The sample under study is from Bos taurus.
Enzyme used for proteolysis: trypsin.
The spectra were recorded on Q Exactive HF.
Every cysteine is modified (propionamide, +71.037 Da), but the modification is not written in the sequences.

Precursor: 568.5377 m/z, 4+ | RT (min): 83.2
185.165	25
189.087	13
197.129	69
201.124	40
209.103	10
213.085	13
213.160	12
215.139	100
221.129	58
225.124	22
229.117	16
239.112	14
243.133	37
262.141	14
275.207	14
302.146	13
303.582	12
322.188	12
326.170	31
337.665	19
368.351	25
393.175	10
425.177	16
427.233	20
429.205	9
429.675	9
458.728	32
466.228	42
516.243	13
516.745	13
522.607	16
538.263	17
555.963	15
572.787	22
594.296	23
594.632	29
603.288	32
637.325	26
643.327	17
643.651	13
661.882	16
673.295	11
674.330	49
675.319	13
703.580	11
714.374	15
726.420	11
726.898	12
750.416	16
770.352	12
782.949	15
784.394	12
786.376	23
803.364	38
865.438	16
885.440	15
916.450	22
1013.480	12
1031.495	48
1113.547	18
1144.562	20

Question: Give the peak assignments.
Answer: int. LV-28 = 185.165, int. LD-28 = 201.124, int. HA = 209.103, int. LV = 213.160, a2 = 215.139, b2-18 = 225.124, int. LD = 229.117, int. TH = 239.112, b2 = 243.133, y2 = 262.141, y5^2 = 302.146, int. HAL = 322.188, b3-18 = 326.170, y6^2 = 337.665, y7-18^2 = 393.175, int. DTHA = 425.177, y8^2 = 458.728, y4 = 466.228, y9^2 = 516.243, y9^2 iso1 = 516.745, y15^3 = 555.963, y10^2 = 572.787, y16^3 = 594.296, y16^3 iso1 = 594.632, y5 = 603.288, y17^3 = 643.327, y6 = 674.330, y13^2 = 714.374, y7 = 803.364, y8 = 916.450, y9-18 = 1013.480, y9 = 1031.495, y10 = 1144.562

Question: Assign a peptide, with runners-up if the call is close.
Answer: ELTFDTHALVLDLEAHGFDK, 99%

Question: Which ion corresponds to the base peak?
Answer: The annotation at m/z 215.139 is a2, which stands for the first 2 residues (EL), charge 1+, minus CO.

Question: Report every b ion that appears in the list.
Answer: b2.

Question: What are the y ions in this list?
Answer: y2, y4, y5, y6, y7, y8, y9, y10, y13, y15, y16 and y17.